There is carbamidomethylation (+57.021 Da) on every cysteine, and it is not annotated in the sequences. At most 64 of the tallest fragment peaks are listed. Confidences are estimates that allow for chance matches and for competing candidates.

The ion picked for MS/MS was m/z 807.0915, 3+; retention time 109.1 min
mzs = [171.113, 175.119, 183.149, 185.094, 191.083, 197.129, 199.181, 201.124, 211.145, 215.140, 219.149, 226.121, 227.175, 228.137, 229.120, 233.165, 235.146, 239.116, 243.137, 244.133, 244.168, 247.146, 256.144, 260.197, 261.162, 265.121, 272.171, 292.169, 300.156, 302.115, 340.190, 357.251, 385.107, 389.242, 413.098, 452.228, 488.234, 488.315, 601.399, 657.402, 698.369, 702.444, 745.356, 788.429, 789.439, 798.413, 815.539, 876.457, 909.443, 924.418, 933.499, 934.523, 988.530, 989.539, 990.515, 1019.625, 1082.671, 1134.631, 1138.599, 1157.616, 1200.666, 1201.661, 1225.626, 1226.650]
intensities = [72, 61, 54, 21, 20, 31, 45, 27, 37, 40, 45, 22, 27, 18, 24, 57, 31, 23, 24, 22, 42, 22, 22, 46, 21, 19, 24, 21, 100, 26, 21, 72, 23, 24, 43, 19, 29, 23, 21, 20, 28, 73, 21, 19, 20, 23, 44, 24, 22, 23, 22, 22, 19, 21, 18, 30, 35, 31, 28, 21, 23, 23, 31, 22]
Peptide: LGEIADKIDSDQDGFITLVELK
P(correct): 90%
Other contenders: n/a
Calculated monoisotopic mass: 2418.2530 Da | Precursor error: -0.1 ppm | Residues the ladder does not order: L1-G2, I4-Q12, G14-F15, L21-K22
Peak annotations:
ion	m/z
b2	171.113
y2	260.197
b3	300.156
y3	389.242
y4	488.315
y5	601.399
y6	702.444
y7	815.539
y9	1019.625
y10	1134.631

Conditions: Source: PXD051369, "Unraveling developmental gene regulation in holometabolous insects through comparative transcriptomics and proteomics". Derived from Bombyx mori. The sample: material: whole animal; time: egg, freshly laid (white); stage: egg. Digestion enzyme: trypsin. Instrument: Orbitrap Exploris 480; fragmentation: HCD.